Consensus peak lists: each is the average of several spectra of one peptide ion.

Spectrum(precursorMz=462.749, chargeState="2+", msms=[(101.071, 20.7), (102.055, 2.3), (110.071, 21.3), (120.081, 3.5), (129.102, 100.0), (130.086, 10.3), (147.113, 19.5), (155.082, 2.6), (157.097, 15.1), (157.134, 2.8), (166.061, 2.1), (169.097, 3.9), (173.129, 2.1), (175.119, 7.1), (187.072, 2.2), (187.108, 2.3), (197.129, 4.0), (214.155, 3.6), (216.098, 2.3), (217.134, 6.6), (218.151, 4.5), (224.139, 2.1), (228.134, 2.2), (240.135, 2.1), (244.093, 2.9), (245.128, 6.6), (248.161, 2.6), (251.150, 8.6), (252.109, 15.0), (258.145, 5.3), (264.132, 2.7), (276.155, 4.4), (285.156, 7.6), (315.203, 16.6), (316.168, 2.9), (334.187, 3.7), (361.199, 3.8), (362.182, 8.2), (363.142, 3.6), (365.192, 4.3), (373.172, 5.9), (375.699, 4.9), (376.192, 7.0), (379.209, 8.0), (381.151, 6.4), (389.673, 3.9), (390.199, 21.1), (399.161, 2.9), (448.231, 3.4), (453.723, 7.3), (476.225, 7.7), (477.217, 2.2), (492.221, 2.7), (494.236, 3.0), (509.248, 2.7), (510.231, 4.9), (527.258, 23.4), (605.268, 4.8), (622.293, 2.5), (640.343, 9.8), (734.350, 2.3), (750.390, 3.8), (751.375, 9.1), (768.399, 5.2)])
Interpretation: GVQLHNEK - almost certain
Theoretical neutral mass: 923.4825 Da | Matched intensity: 73% | Protein match: Ribosomal small subunit pseudouridine synthase A (rsuA, P0AA43) | Location: 151-158 | Order not fixed by the main ion series: G1-V2
Identified fragments: 129.102 is a(2) | 527.258 is y(4) | 110.071 is imm. H | 390.199 is y(3) | 101.071 is imm. Q | 147.113 is y(1) | 157.097 is b(2) | 252.109 is internal-HN | 130.086 is y(1)-NH3 | 640.343 is y(5) | 751.375 is y(6)-NH3 | 251.150 is internal-LH | 379.209 is internal-QLH | 285.156 is b(3) | 376.192 is y(6)-NH3^2+ | 381.151 is internal-HNE | 373.172 is y(3)-NH3 | 258.145 is y(2)-H2O | 768.399 is y(6) | 510.231 is y(4)-NH3 | 375.699 is y(6)-H2O^2+ | 276.155 is y(2) | 365.192 is internal-LHN | 750.390 is y(6)-H2O | 363.142 is internal-HNE-H2O | 494.236 is internal-LHNE | 316.168 is b(6)-H2O^2+ | 244.093 is internal-NE | 509.248 is y(4)-H2O | 264.132 is y(4)^2+ | 102.055 is imm. E | 216.098 is internal-NE-CO | 228.134 is internal-VQ

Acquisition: The sample originates from Escherichia coli. Fragmentation used: HCD.